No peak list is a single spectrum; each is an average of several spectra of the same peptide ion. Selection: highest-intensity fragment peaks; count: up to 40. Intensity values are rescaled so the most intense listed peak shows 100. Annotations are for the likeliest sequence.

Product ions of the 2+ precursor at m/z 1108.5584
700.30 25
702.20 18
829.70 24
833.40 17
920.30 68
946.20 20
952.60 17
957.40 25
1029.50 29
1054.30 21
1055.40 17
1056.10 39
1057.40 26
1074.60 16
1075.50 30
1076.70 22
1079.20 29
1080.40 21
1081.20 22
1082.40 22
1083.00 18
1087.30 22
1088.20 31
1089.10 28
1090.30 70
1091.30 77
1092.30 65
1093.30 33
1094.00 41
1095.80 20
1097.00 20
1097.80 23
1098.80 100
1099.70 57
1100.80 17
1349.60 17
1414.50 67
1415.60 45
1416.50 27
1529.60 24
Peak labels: [(1414.50, "y13+"), (1415.60, "y13+ isotope"), (1057.40, "b10-NH3+"), (957.40, "y8+"), (700.30, "y5+"), (1529.60, "y14+"), (1074.60, "b10+")]
Best match: DVVFLIDGSQNAGAEFQHIR
Certainty: 90%
Alternative assignments: none found
Explained intensity: 17%

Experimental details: This sample is of Rattus norvegicus origin. The fragments were produced by CID. Expect fragment mass errors of up to 0.5 m/z.